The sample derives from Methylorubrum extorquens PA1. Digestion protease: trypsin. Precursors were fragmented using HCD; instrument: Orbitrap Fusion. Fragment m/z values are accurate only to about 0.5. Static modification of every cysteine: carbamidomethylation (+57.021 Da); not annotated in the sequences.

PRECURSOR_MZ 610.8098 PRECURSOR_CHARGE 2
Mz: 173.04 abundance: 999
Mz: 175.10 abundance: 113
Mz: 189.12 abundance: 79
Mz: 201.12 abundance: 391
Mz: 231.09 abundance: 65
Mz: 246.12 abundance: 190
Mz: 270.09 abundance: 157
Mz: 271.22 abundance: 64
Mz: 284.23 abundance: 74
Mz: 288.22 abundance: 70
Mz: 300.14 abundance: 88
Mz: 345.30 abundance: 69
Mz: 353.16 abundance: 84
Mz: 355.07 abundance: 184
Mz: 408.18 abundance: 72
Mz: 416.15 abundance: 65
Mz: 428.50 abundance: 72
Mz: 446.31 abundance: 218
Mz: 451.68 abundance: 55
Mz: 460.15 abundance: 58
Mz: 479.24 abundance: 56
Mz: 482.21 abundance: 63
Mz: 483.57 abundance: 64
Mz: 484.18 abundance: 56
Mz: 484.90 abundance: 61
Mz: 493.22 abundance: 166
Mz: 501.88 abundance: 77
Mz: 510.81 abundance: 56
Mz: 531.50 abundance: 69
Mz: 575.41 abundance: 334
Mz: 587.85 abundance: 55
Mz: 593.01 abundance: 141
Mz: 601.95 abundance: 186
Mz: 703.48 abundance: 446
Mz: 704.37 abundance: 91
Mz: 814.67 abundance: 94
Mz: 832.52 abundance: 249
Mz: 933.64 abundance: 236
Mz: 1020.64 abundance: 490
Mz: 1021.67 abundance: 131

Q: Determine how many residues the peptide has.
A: 11 amino acid residues.

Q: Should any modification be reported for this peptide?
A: No, none to report.

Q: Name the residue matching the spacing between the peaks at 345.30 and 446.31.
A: Measured gap 101.01 versus residue mass 101.05: a match to threonine (T).

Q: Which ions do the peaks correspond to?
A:
ion	m/z
y1	175.10
y2	246.12
y3	345.30
y4	446.31
y5	575.41
y6	703.48
y7	832.52
y8	933.64
y9	1020.64
y9++	510.81
b2	201.12
b3	288.22
y4-H2O	428.50
y9-H2O++	501.88
b3-H2O	270.09
a2	173.04
prec-H2O++	601.95
y6 M+1	704.37
y9 M+1	1021.67

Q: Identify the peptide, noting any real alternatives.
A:
  SLSTEQETVAR (prob. 0.99)

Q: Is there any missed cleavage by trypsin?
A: Count: 0.

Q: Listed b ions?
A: b2 and b3.

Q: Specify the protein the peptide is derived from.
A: ATPase (KEC54_12250, A0AAX3WL58), residues 692 to 702 (not unique: other genes encoding it, 1).

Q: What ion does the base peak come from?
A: The identity of the m/z 173.04 peak is a2: the first 2 residues (SL), charge 1+, minus CO.